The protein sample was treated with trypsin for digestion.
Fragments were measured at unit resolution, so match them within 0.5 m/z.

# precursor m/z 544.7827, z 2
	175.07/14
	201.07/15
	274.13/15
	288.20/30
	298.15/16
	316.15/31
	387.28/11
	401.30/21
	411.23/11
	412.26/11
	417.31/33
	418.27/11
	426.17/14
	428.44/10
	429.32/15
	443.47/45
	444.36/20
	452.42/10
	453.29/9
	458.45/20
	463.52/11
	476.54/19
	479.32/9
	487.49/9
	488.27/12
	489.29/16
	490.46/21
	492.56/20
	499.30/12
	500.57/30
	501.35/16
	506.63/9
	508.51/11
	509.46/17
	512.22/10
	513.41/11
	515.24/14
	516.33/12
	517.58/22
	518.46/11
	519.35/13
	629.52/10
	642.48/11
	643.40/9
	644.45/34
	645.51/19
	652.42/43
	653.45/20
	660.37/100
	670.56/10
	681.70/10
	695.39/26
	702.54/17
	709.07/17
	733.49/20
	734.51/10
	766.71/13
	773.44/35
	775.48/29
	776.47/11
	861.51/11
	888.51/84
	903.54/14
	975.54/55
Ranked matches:
1. ISDLQDELR	secure, 99%
Modified residues: none
Share of listed intensity explained: 38%
Bond coverage: 6 of 8
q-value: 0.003
Taxon: Rattus norvegicus
Measured neutral mass: 1087.551 Da
Residues the ladder does not order: Q5-D6, E7-L8
Ions assigned: y5 660.37, y7 888.51, y8 975.54, y6 773.44, y3 417.31, b3 316.15, y2 or a3 288.20, b3-H2O 298.15, b2 201.07, b4 429.32, y4-NH3 515.24, y1 175.07, y8²⁺ 488.27, y6²⁺ 387.28, b4-H2O 411.23, y3 13C 418.27